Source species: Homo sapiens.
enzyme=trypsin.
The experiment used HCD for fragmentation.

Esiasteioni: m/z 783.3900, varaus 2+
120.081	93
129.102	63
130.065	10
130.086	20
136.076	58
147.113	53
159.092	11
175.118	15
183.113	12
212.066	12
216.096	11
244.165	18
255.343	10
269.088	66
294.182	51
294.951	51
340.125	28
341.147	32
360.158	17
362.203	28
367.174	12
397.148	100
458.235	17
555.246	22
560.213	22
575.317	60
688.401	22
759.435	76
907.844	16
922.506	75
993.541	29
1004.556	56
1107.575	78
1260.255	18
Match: VDGSVNAYAINVSQK selected as M+1
Confidence: 75%
Other contenders: VDGSVN[Deamidated]AYAINVSQK (prob. 10%)
Either deamidation, or the instrument picked a heavier isotope.
Organism: Homo sapiens
Annotated peaks (first sequence):
1107.58,y10
759.44,y7
922.51,y8
129.10,y1-H2O
575.32,y5
136.08,Y immonium
147.11,y1
341.15,b4-H2O
993.54,y9
362.20,y3
555.25,b6-NH3
688.40,y6
130.09,y1-NH3
216.10,int(SQ)